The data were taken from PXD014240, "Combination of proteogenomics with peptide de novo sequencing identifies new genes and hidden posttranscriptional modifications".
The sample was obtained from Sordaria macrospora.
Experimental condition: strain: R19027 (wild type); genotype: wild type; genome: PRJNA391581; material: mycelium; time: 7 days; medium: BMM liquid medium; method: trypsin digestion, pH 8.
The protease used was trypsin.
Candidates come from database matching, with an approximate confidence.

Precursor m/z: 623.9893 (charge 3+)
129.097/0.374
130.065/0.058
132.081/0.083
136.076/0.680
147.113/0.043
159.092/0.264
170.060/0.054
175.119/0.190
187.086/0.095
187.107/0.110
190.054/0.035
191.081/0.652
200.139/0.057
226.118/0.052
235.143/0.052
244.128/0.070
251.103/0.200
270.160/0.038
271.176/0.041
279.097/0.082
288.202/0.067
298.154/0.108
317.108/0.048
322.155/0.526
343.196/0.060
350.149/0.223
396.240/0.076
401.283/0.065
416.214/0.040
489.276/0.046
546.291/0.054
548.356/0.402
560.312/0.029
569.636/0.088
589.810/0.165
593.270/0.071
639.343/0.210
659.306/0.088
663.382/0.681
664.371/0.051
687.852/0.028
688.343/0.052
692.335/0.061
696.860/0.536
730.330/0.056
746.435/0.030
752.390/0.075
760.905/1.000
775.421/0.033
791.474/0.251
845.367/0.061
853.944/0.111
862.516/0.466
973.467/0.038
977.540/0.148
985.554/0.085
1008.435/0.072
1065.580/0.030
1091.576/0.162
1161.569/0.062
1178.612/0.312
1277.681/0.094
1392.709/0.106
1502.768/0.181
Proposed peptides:
1. YWKDVSNDAKDFILR (prob. 99%)
Modified residues: none
Chemical formula: C86H128N22O25
Error: +2.1 ppm
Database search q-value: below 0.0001
Taxon: Sordaria macrospora
Neutral mass: 1868.946 Da
Ion assignments:
mz,ion
136.076,immonium Y
159.092,immonium W
175.119,y1
187.107,int(VS)
200.139,int(AK)
244.128,int(KD)
271.176,y2-NH3
288.202,y2
317.108,int(SND)
322.155,a2
343.196,int(KDV)
350.149,b2
396.240,y6(2+)
401.283,y3
489.276,y8(2+)
546.291,y9(2+)
548.356,y4
569.636,y14(3+)
589.810,y10(2+)
593.270,b4
639.343,y11(2+)
663.382,y5
687.852,y12-H2O(2+)
688.343,y12-NH3(2+)
692.335,b5
696.860,y12(2+)
752.390,y13-NH3(2+)
760.905,y13(2+)
791.474,y6
853.944,y14(2+)
862.516,y7
977.540,y8
1008.435,b8
1091.576,y9
1178.612,y10
1277.681,y11
1392.709,y12